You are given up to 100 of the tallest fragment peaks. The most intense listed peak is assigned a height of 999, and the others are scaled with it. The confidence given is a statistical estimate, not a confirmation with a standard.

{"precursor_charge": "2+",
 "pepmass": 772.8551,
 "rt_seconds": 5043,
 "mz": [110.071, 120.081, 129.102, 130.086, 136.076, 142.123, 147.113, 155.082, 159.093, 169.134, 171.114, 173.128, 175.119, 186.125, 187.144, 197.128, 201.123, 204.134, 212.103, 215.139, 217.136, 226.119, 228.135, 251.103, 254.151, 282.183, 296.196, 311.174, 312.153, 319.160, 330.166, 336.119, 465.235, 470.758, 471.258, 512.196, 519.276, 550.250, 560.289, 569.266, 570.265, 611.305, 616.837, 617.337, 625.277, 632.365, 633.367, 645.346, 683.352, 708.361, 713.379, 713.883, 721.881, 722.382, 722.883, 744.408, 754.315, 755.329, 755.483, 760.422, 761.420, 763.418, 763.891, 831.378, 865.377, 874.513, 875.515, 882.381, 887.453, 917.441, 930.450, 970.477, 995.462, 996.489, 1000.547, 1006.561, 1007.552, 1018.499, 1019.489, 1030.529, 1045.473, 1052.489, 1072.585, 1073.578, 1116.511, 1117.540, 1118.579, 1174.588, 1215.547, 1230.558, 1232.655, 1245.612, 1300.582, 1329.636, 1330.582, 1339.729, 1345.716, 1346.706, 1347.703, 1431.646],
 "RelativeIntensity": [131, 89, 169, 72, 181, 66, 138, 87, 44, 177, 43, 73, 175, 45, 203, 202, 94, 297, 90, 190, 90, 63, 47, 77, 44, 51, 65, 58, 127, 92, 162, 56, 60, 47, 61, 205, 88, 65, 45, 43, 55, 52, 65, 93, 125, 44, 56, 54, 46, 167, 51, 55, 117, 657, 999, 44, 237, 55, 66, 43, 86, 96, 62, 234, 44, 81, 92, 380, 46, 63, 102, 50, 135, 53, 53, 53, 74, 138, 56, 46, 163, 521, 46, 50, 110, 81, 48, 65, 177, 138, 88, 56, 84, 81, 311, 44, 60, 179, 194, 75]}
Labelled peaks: 175.119 = y1, 512.196 = y4, 625.277 = y5, 754.315 = y6, 882.381 = y7, 995.462 = y8, 1052.489 = y9, 1215.547 = y10, 1330.582 = y11, 215.139 = b2, 330.166 = b3, 550.250 = b5, 197.128 = b2-H2O, 312.153 = b3-H2O, 187.144 = a2, 336.119 = int DYG, 136.076 = imm(Y)
Match: LTDYGLQEISTC(mmts)R
Reliability: 99%
Modifications: methylthio (MMTS) blocking on C12 | Chemical formula: C64H105N17O23S2 | Monoisotopic mass: 1543.7011 Da | Precursor mass error: -3.5 ppm | Share of listed intensity explained: 29% | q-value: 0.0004 | Protein match: STAM-binding protein (Stambp, Q8R424) | Protein's organism: Rattus norvegicus | Neutral mass: 1543.696 Da | Stretches of unproven order: L1-T2, S10-C12

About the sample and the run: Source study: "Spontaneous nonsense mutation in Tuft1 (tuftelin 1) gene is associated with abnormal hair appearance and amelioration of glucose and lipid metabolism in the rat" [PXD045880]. Taxonomy: Rattus norvegicus. The sample: strain: BXH6 recombinant inbred; material: liver; genotype: Tuft1 nonsense mutant. Proteolysis: trypsin. Recorded with HCD fragmentation (instrument: Orbitrap Exploris 480).